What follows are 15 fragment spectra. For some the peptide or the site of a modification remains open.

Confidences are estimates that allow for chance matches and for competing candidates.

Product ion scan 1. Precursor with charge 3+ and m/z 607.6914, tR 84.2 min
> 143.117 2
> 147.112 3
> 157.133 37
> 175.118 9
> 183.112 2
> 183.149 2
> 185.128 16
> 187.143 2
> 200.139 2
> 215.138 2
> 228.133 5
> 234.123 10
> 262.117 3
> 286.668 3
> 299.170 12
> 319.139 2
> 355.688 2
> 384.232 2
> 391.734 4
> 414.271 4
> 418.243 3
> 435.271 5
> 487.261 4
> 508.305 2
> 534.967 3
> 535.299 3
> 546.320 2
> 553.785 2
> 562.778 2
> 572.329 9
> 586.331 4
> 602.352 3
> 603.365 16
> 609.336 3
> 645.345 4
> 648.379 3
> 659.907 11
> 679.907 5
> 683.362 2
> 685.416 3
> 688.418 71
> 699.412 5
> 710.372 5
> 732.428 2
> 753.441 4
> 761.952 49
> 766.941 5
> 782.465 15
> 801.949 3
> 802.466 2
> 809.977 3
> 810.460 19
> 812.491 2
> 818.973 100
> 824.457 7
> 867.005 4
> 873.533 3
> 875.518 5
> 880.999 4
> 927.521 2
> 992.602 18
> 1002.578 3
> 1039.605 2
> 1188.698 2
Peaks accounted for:
ion	m/z
a2	157.133
y1	175.118
b2	185.128
int. LN-CO	200.139
int. LN	228.133
int. NF-CO	234.123
int. NF	262.117
y4++	286.668
b3	299.170
int. NFG	319.139
int. GLGR	384.232
y6++	391.734
y3-NH3	418.243
y3	435.271
y13+++	508.305
y14+++	546.320
y4	572.329
y10++	603.365
y11++	659.907
y12-NH3++	679.907
y5	685.416
y12++	688.418
y13-NH3++	753.441
y13++	761.952
y6	782.465
y14-NH3++	810.460
y14++	818.973
y15-NH3++	867.005
y15++	875.518
y8	992.602
b10	1039.605
y10-NH3	1188.698
Top candidate: ALNFGLGRPLPLHFLR (prob. 0.99)

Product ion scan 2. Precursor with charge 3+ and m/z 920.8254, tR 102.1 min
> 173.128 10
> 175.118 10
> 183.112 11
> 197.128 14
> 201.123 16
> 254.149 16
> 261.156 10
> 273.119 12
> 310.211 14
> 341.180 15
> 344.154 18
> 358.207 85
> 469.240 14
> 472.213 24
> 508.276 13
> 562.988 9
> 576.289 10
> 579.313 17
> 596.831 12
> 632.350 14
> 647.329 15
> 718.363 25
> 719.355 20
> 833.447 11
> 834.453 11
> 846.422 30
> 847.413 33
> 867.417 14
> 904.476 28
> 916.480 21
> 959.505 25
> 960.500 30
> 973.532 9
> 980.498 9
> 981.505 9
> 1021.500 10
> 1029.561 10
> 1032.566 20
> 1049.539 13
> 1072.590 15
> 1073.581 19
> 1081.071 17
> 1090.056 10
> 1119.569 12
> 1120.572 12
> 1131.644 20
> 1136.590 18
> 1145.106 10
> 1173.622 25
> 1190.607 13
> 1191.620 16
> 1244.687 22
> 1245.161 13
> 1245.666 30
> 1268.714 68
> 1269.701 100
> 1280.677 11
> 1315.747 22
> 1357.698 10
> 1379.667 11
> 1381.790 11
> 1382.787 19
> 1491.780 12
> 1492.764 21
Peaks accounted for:
ion	m/z
a2	173.128
y1	175.118
b2-H2O	183.112
b2	201.123
b3-H2O	254.149
int. LPV	310.211
b4-H2O	341.180
int. QSQ	344.154
y4	576.289
y5	647.329
y6	718.363
y7	847.413
y8	960.500
y17++	973.532
b10-H2O	981.505
y9	1073.581
y19++	1081.071
y20-NH3++	1136.590
y20++	1145.106
y22++	1245.161
y22++ iso1	1245.666
y11	1269.701
y23++	1280.677
y12	1382.787
b14	1491.780
Top candidate: ISASLQSQSPEHLLPVLIQ[Deamidated]AAQLC[Carbamidomethyl]R (prob. 0.70) / ISASLQSQ[Deamidated]SPEHLLPVLIQAAQLC[Carbamidomethyl]R (prob. 0.25)
Too few site-determining ions to place the modification firmly.

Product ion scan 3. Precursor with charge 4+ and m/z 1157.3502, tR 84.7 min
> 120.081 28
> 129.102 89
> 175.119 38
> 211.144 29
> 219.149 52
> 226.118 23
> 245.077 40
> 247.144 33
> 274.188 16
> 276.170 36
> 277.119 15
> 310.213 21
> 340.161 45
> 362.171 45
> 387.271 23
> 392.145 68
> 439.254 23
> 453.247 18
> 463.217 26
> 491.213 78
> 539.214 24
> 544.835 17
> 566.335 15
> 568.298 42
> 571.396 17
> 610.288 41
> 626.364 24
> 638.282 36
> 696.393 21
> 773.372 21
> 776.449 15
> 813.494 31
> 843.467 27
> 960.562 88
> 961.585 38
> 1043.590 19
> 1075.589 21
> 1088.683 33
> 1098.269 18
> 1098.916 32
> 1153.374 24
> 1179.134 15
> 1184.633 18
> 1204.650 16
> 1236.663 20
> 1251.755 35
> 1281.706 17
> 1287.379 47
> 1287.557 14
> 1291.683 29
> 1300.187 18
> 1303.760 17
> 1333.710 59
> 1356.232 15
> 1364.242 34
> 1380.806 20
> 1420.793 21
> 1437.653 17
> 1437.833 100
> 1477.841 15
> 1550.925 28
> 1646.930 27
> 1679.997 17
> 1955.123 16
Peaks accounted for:
ion	m/z
F immonium	120.081
y1	175.119
a2	219.149
b2	247.144
y2	274.188
int. PLV	310.213
int. PQN	340.161
b3	362.171
y3	387.271
int. FDE	392.145
int. PLVE	439.254
int. PQNL	453.247
a4	463.217
b4	491.213
int. FDEF	539.214
y9++	544.835
int. PLVEE	568.298
y5	571.396
a5	610.288
y10++	626.364
b5	638.282
y7	813.494
y8	960.562
b9	1075.589
Top candidate: VFDEFKPLVEEPQNLIKQNC[Carbamidomethyl]ELFEQLGEYKFQNALLVR at M+1 (prob. 0.90)

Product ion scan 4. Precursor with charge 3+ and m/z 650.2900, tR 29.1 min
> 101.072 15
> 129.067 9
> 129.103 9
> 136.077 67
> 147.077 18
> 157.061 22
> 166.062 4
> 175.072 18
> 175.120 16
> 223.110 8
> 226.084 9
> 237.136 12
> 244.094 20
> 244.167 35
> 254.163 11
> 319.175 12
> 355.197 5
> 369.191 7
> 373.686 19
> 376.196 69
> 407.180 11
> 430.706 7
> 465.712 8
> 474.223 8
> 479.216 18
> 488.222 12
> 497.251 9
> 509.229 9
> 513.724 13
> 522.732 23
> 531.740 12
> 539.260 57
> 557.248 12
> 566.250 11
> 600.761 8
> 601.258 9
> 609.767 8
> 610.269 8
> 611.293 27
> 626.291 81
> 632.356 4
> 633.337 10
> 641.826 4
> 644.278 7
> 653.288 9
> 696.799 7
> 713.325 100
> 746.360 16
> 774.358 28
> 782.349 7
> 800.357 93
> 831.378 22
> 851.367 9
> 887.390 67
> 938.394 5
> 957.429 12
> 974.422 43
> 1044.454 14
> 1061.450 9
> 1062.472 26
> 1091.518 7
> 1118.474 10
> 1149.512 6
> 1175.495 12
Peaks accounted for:
ion	m/z
Q immonium	101.072
Y immonium	136.077
int. SS-CO	147.077
int. SS-H2O	157.061
int. SS	175.072
y1	175.120
b2-NH3	237.136
int. N[Deamidated]Q	244.094
b2	254.163
y3	319.175
b3	369.191
y4	376.196
b10-H2O++	479.216
b10++	488.222
b4	497.251
b11-H2O++	522.732
b11++	531.740
y5	539.260
b12-H2O++	566.250
b13-H2O++	609.767
b13-H2O++ iso1	610.269
b6	611.293
y6	626.291
p-H2O+++	644.278
b14-H2O++	653.288
b15-H2O++	696.799
y7	713.325
a7	746.360
b7	774.358
y8-H2O	782.349
y8	800.357
b8	831.378
y9	887.390
b10-H2O	957.429
y10	974.422
b11-H2O	1044.454
y11	1061.450
b11	1062.472
y12	1118.474
b12	1149.512
y13	1175.495
Top candidate: PRN[Deamidated]QGGYGGSSSSSSYGSGR (prob. 0.85) / PRNQ[Deamidated]GGYGGSSSSSSYGSGR (prob. 0.10)
Too few site-determining ions to place the modification firmly.

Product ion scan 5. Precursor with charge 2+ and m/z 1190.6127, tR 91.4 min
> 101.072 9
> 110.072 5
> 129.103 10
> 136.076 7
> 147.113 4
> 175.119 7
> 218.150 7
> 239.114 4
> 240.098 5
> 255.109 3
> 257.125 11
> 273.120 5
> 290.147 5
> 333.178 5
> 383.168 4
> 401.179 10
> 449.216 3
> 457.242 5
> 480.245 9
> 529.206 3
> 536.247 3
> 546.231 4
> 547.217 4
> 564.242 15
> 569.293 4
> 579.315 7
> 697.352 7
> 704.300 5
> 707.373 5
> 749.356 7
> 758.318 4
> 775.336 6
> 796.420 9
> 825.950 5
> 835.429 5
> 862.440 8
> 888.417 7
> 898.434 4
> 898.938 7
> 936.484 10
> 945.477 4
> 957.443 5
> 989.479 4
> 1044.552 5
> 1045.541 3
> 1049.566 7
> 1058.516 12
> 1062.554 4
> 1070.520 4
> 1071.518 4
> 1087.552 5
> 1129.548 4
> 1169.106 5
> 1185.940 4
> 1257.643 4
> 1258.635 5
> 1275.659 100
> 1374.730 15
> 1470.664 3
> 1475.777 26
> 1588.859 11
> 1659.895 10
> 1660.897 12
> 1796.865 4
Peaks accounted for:
ion	m/z
Q immonium	101.072
y1-H2O	129.103
Y immonium	136.076
y1	147.113
y2	218.150
b3-H2O	255.109
int. QQ	257.125
b3	273.120
y3	333.178
b4-H2O	383.168
b4	401.179
int. QYR[Deamidated]	449.216
int. TQQV	457.242
y4	480.245
a5	536.247
b5-H2O	546.231
b5-NH3	547.217
b5	564.242
int. PELTQ	569.293
y5	579.315
int. PELTQQ	697.352
b6-NH3	704.300
y6	707.373
b7-NH3	775.336
y7	835.429
b8-NH3	888.417
y8	936.484
b9-NH3	989.479
y9	1049.566
b10-H2O	1087.552
y11-H2O	1257.643
y11-NH3	1258.635
y11	1275.659
y12	1374.730
y13	1475.777
y14	1588.859
y15	1659.895
y15 iso1	1660.897
Top candidate: GSQQYR[Deamidated]ALTVPELTQQVFDAK (prob. 0.99)

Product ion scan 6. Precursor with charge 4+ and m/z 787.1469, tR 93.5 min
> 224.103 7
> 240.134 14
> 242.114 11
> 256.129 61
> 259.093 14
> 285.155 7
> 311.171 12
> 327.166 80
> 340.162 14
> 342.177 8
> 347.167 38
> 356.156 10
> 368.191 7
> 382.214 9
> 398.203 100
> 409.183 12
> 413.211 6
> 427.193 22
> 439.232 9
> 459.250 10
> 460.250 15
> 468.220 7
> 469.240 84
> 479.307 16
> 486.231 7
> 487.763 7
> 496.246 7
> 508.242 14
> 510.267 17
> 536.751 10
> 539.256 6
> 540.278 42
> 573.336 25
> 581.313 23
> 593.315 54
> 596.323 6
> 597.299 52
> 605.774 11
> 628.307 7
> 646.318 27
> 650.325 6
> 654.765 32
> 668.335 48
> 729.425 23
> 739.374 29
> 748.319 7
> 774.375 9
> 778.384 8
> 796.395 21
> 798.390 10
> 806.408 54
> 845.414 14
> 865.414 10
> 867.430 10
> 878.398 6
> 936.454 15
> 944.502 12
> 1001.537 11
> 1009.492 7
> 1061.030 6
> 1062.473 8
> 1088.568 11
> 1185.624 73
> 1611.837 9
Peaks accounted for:
ion	m/z
int. PGS-H2O	224.103
int. AAP	240.134
int. PGS	242.114
b3	256.129
int. QGV	285.155
int. AAPA	311.171
b4	327.166
y3	347.167
int. PGSGG	356.156
b5	398.203
int. PGSGGA	427.193
int. PAAAAG	439.232
y4	460.250
b6	469.240
b7	540.278
y5	573.336
y12++	593.315
b8	597.299
b9-H2O	650.325
b9	668.335
y7	729.425
b10	739.374
b11-H2O	778.384
b11	796.395
y18++	806.408
b12-H2O	865.414
b13-H2O	936.454
y10	1001.537
y25++	1061.030
y11	1088.568
y12	1185.624
Top candidate: [Acetyl]-AAAAAAAGAAGSAAPAAAAGAPGSGGAPSGSQGVLIGDR (prob. 0.99)

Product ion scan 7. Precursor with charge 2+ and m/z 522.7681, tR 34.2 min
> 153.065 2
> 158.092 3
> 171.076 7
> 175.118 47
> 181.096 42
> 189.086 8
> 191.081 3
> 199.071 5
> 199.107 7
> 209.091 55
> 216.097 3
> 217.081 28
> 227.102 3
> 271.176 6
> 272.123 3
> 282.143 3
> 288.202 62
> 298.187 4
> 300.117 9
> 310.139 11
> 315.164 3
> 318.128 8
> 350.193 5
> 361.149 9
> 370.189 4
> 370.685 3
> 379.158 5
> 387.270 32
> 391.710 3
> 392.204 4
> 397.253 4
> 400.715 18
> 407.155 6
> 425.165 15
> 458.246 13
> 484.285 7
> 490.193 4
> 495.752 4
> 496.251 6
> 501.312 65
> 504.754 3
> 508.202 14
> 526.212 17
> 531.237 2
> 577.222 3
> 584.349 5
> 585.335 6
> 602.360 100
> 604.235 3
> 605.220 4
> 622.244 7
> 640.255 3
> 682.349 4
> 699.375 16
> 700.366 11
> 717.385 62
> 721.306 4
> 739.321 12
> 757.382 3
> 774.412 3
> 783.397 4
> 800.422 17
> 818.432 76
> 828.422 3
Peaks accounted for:
ion	m/z
y1-NH3	158.092
y1	175.118
int. TD-CO	189.086
int. TD-H2O	199.071
a2	199.107
b2-H2O	209.091
int. TN	216.097
int. TD	217.081
b2	227.102
y2-NH3	271.176
y2	288.202
int. TDT-H2O	300.117
b3-H2O	310.139
int. TNV	315.164
int. TDT	318.128
y6-H2O++	350.193
y3	387.270
y7-H2O++	400.715
b4-H2O	425.165
y8++	458.246
y4-NH3	484.285
y4	501.312
b5-H2O	526.212
y5-H2O	584.349
y5-NH3	585.335
y5	602.360
b6-H2O	640.255
y6-H2O	699.375
y6-NH3	700.366
y6	717.385
b7-H2O	739.321
y7-H2O	800.422
y7	818.432
Top candidate: EPTDTNVLR (prob. 0.99)

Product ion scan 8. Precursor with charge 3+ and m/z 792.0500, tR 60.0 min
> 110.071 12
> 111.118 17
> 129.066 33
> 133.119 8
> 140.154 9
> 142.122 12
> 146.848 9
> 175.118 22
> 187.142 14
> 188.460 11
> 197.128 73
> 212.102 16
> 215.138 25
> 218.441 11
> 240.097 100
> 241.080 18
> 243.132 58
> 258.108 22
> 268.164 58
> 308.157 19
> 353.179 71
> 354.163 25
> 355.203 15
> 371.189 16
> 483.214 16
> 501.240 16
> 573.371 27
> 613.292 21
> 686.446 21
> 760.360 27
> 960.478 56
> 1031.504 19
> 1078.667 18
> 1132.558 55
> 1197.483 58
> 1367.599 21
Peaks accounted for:
ion	m/z
H immonium	110.071
int. LT-CO	187.142
int. LT-H2O	197.128
int. LT	215.138
b2-H2O	240.097
b2-NH3	241.080
int. LE	243.132
b2	258.108
b3-H2O	353.179
b3-NH3	354.163
y3	355.203
b3	371.189
b4-NH3	483.214
y5	613.292
y6	760.360
y8	960.478
y9	1031.504
y10	1132.558
Top candidate: EQLEQELEELTASLFEEAHK at M+1 (prob. 0.90)

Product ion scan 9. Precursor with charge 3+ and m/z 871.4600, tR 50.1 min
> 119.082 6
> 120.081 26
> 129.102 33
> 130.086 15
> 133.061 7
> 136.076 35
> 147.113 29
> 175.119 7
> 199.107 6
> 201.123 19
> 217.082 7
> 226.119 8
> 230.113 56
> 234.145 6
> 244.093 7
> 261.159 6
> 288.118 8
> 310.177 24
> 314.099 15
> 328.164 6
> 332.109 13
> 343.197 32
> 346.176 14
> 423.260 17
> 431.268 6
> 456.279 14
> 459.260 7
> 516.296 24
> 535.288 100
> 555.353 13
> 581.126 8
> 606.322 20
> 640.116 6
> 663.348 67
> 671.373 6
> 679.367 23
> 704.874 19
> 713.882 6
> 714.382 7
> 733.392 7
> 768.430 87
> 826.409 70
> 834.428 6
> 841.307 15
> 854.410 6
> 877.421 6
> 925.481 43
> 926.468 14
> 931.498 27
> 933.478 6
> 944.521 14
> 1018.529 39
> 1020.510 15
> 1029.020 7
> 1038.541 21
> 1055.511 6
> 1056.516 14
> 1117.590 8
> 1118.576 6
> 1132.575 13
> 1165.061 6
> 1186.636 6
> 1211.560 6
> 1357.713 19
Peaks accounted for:
ion	m/z
F immonium	120.081
y1-H2O	129.102
y1-NH3	130.086
Y immonium	136.076
y1	147.113
int. GAP	226.119
b2	230.113
y2	234.145
int. FL	261.159
int. EGT	288.118
b3	343.197
int. AFLV	431.268
b4	456.279
y5	535.288
b5	555.353
y6	606.322
y7	663.348
y13++	679.367
b14-H2O++	704.874
b14++	713.882
b14++ iso1	714.382
y8	826.409
y9	925.481
y20-NH3++	1020.510
y20++	1029.020
y13	1357.713
Top candidate: TQILVGVNKDEGTAFLVYGAPGFSK at M+1 (prob. 0.80) / TQILVGVN[Deamidated]KDEGTAFLVYGAPGFSK (prob. 0.10)
The 1 Da shift has two readings: isotope or deamidation.

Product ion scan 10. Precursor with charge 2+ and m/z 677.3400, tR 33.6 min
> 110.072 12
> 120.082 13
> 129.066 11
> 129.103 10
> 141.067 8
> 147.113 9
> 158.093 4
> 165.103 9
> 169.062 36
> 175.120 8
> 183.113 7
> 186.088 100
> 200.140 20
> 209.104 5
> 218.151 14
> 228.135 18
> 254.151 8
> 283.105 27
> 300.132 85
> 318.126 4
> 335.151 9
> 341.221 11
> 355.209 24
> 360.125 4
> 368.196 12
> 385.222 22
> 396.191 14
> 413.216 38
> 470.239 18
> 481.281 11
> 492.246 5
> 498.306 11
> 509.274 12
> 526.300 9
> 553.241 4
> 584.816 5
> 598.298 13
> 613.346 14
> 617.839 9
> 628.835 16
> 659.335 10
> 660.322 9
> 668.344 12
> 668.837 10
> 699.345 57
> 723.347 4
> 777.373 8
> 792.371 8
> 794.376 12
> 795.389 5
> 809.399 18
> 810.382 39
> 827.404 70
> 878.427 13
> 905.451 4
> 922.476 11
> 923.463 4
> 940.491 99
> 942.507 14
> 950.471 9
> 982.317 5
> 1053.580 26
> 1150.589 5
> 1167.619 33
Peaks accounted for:
ion	m/z
H immonium	110.072
y1-H2O	129.103
y1	147.113
a2	158.093
b2-NH3	169.062
b2	186.088
y2-H2O	200.140
int. HA	209.104
y2	218.151
int. NL	228.135
b3-NH3	283.105
b3	300.132
int. NLL	341.221
y3	355.209
a4	385.222
b4-NH3	396.191
b4	413.216
y4	470.239
a5	498.306
b5-NH3	509.274
b5	526.300
y5	598.298
p-NH3++	668.344
y6	699.345
y7-H2O	809.399
y7-NH3	810.382
y7	827.404
y8-H2O	922.476
y8-NH3	923.463
y8	940.491
y9	1053.580
y10-NH3	1150.589
y10	1167.619
Top candidate: GQNLLQTQDHAK at M+1 (prob. 0.90)

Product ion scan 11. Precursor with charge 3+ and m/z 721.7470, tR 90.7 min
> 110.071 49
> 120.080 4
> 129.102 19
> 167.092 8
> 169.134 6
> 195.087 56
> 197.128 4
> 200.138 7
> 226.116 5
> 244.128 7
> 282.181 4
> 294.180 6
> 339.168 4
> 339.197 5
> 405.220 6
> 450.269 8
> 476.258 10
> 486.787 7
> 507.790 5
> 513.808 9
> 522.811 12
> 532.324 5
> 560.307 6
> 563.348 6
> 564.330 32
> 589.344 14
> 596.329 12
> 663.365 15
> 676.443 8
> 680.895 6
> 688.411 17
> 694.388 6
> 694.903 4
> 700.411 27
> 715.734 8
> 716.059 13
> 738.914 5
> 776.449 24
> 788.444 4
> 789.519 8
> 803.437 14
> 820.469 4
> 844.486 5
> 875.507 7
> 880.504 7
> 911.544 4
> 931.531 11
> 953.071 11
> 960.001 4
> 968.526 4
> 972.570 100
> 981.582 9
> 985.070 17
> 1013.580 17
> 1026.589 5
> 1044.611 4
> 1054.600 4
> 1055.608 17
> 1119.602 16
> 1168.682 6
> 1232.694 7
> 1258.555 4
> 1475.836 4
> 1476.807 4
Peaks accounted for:
ion	m/z
H immonium	110.071
a2	167.092
int. PV-CO	169.134
b2	195.087
int. PV	197.128
int. DK	244.128
int. PLA	282.181
b4	405.220
b5	476.258
y8++	486.787
b10-H2O++	513.808
b10++	522.811
y4	532.324
y9++	560.307
b6	589.344
b11++	596.329
y5	663.365
y11++	680.895
b7	688.411
b13++	694.388
p-CH4SO+++	700.411
p-H2O+++	715.734
y6	776.449
b8	803.437
y14++	844.486
b9	931.531
y17-CH4SO++	953.071
y8	972.570
y18-CH4SO++	981.582
y17++	985.070
y18++	1013.580
b10	1044.611
y9-CH4SO	1055.608
y9	1119.602
y10-CH4SO	1168.682
y10	1232.694
Top candidate: HGPLALVDKLM[Oxidation]PVIMIIMR (prob. 0.99)

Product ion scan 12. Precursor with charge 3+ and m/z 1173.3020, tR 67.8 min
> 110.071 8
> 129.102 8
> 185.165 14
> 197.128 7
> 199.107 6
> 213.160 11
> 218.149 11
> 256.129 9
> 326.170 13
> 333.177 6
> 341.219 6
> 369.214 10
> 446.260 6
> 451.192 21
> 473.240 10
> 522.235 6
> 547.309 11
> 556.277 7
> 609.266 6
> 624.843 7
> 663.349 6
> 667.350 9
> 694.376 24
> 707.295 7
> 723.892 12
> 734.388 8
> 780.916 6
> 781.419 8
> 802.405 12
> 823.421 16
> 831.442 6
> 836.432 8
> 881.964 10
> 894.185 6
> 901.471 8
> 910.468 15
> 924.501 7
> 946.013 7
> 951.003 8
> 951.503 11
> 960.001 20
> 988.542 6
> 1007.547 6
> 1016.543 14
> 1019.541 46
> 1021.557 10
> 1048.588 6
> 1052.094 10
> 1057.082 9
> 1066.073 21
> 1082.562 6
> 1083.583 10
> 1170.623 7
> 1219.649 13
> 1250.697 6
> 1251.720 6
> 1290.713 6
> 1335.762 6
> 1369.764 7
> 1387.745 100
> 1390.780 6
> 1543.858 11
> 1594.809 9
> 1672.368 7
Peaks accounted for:
ion	m/z
H immonium	110.071
y1-H2O	129.102
a2	185.165
int. VP	197.128
int. PT	199.107
b2	213.160
y2	218.149
int. PAS	256.129
int. PVE	326.170
y3	333.177
int. PASL	369.214
y4	446.260
int. PTHD	451.192
int. PVEF	473.240
y5	547.309
int. PTHDAS	609.266
b6	663.349
y6	694.376
b7	734.388
y7	823.421
b21-H2O++	1007.547
b21++	1016.543
y9	1019.541
b10	1048.588
b22-H2O++	1057.082
b22++	1066.073
y22-H2O++	1083.583
y11	1219.649
y13	1387.745
Top candidate: VLPTHDASKVKASGPGLNTTGVPASLPVEFTIDAK (prob. 0.90)

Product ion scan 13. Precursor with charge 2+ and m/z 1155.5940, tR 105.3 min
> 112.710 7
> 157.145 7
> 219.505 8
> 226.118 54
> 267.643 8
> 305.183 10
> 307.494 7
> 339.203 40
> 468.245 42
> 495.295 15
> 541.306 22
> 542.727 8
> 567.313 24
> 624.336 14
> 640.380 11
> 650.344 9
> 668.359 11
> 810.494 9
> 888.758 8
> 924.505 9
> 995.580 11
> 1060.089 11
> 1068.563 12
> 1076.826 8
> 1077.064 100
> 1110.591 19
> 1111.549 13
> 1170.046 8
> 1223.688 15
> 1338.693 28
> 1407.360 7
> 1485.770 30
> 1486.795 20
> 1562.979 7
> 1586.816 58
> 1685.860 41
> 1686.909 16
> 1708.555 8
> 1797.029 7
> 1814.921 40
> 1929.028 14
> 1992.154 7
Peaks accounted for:
ion	m/z
int. PQ	226.118
y3	305.183
int. PQI	339.203
int. PQIE	468.245
b5	495.295
y5	541.306
int. PQIEV	567.313
b6	624.336
y6	640.380
int. PQIEVT	668.359
y8	810.494
y10	995.580
y20-NH3++	1068.563
y20++	1077.064
y11	1110.591
y12	1223.688
y13	1338.693
y14	1485.770
y15	1586.816
y16	1685.860
y17	1814.921
Top candidate: GVPQIEVTFDIDANGIVHVSAK at M+1 (prob. 0.90)

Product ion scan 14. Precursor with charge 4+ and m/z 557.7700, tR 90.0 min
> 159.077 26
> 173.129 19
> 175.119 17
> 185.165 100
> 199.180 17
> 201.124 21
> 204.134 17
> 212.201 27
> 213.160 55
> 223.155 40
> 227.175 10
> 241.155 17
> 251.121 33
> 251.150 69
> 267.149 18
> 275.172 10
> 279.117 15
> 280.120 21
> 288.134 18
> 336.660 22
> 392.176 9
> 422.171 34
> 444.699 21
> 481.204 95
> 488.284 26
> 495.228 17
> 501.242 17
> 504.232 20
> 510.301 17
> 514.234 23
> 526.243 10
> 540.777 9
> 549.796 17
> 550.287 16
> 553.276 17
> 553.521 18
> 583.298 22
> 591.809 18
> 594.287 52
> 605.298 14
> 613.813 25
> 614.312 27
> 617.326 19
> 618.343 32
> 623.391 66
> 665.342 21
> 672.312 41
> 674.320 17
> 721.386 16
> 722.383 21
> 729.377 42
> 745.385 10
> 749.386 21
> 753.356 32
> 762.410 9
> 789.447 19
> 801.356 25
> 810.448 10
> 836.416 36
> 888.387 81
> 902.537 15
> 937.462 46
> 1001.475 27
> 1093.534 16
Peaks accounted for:
ion	m/z
int. GT	159.077
int. LS-CO	173.129
int. LS	201.124
a2	223.155
b2	251.150
y4++	280.120
y5++	336.660
y6-H2O++	392.176
y3	422.171
y7++	444.699
b4	481.204
y8++	501.242
b10-H2O++	540.777
b5	594.287
b11-NH3++	605.298
b11++	613.813
b11++ iso1	614.312
y5	672.312
y11++	674.320
b6	722.383
y13++	753.356
y6	801.356
y7	888.387
y8	1001.475
Top candidate: HLDDLKGTFAQLSELHC[Carbamidomethyl]DK at M+1 (prob. 0.90)

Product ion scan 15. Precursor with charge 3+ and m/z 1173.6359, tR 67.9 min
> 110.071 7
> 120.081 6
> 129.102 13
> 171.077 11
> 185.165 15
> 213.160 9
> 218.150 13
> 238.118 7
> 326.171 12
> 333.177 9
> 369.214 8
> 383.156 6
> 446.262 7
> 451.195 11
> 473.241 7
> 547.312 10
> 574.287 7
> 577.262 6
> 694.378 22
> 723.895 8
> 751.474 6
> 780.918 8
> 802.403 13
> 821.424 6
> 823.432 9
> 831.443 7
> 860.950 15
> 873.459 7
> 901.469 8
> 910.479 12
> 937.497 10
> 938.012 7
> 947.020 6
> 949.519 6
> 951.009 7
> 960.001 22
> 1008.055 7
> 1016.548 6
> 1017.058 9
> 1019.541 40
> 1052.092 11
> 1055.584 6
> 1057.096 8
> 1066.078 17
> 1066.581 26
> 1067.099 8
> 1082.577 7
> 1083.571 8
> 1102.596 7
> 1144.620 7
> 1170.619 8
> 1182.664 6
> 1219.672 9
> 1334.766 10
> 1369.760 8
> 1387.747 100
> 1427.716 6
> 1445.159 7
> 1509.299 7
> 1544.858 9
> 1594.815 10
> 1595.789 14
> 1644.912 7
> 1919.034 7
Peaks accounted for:
ion	m/z
H immonium	110.071
F immonium	120.081
y1-H2O	129.102
a2	185.165
b2	213.160
y2	218.150
int. PVE	326.171
y3	333.177
int. PASL	369.214
y4	446.262
int. PTHD	451.195
int. PVEF	473.241
y5	547.312
int. PVEFT	574.287
y6	694.378
b8	821.424
y7	823.432
y17++	873.459
b19++	937.497
b9	949.519
b21++	1016.548
b21++ iso1	1017.058
y9	1019.541
b22++	1066.078
b22++ iso1	1066.581
y22-H2O++	1083.571
y11	1219.672
b13	1334.766
y13-H2O	1369.760
y13	1387.747
y16	1644.912
Top candidate: VLPTHDASKVKASGPGLNTTGVPASLPVEFTIDAK at M+1 (prob. 0.90)

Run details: The analysed material came from Homo sapiens. Cleavage enzyme: trypsin. Ions fragmented via HCD.